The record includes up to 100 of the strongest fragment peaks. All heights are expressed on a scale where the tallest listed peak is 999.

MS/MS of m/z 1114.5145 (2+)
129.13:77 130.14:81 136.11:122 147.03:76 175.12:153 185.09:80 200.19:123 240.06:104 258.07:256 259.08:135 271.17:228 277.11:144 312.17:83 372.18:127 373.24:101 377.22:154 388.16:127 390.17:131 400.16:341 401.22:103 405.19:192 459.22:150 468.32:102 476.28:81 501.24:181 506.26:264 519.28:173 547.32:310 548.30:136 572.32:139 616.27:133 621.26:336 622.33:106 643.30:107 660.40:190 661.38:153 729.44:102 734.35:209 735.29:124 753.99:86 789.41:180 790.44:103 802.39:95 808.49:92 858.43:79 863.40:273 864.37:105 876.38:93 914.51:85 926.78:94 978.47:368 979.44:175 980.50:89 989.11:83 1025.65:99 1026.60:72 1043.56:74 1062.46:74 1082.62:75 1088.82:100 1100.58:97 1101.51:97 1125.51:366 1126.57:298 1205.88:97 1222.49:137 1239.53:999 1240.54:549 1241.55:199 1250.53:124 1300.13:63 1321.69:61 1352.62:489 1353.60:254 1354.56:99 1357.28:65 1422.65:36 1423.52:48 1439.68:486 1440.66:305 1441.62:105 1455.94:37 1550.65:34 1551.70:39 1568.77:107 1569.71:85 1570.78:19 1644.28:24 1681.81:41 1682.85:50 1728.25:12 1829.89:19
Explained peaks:
m/z 175.12: y1+
m/z 377.22: y3+
m/z 506.26: y4+
m/z 621.26: y5+
m/z 734.35: y6+
m/z 863.40: y7+
m/z 978.47: y8+
m/z 1125.51: y9+
m/z 1239.53: y10+
m/z 1352.62: y11+
m/z 1439.68: y12+
m/z 1568.77: y13+
m/z 1681.81: y14+
m/z 1043.56: y17++
m/z 271.17: b3+
m/z 400.16: b4+
m/z 547.32: b5+
m/z 660.40: b6+
m/z 789.41: b7+
m/z 876.38: b8+
m/z 1250.53: b11+
m/z 1222.49: y10-NH3+
m/z 1422.65: y12-NH3+
m/z 1550.65: y13-H2O+
m/z 1551.70: y13-NH3+
m/z 643.30: b6-NH3+
m/z 858.43: b8-H2O+
m/z 372.18: a4+
m/z 519.28: a5+
m/z 401.22: b4+ isotope
m/z 548.30: b5+ isotope
m/z 622.33: y5+ isotope
m/z 735.29: y6+ isotope
m/z 790.44: b7+ isotope
m/z 864.37: y7+ isotope
m/z 979.44: y8+ isotope
m/z 1126.57: y9+ isotope
m/z 1240.54: y10+ isotope
m/z 1353.60: y11+ isotope
m/z 1440.66: y12+ isotope
m/z 1569.71: y13+ isotope
m/z 1682.85: y14+ isotope
Possible identities:
1. AAQEFLESLNFDEIDECVR, 99%
Elemental formula: C96H146N24O35S
Calculated monoisotopic mass: 2227.0103 Da
Mass error: +1.9 ppm
Share of listed intensity explained: 64%
Bonds covered: 16 of 18
Organism: Mus musculus

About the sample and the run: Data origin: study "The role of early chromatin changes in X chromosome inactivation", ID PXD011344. Sampled organism(s): Mus musculus. Sample conditions: strain: TX1072 female embryonic stem cell line or derived clone; material: embryonic stem cell nuclear extract; extract: anti-FLAG immunoprecipitation, on-bead digest. Proteins were digested with trypsin. Fragmentation: HCD; instrument: Orbitrap Fusion. Fragment m/z values are accurate only to about 0.5.